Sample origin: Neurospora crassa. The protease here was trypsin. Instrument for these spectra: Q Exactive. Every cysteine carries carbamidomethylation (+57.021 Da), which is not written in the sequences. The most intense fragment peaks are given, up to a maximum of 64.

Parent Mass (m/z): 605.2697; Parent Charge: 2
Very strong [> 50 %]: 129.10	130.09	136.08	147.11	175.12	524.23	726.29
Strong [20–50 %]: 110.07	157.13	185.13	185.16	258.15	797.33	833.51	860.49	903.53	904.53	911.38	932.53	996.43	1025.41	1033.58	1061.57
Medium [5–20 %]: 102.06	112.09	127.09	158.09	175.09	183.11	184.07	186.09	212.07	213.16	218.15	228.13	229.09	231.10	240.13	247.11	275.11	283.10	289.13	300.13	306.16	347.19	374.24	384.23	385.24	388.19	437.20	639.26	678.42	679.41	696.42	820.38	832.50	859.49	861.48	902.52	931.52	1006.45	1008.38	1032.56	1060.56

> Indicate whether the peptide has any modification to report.
Negative.

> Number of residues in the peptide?
Residues: 11.

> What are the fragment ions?
y1 at 175.12 | y2 at 306.16 | y3 at 437.20 | y4 at 524.23 | y5 at 639.26 | y6 at 726.29 | y7 at 797.33 | y8 at 911.38 | y9 at 1025.41 | b2 at 185.13 | y1-17 at 158.09 | y2-17 at 289.13 | y9-17 at 1008.38 | a2 at 157.13 | int ANN at 300.13 | imm(R-17) at 112.09

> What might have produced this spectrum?
LANNASDSMMR
Confidence: confident

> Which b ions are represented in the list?
b2.

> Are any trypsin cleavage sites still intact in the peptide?
Zero.

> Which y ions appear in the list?
y1, y2, y3, y4, y5, y6, y7, y8 and y9.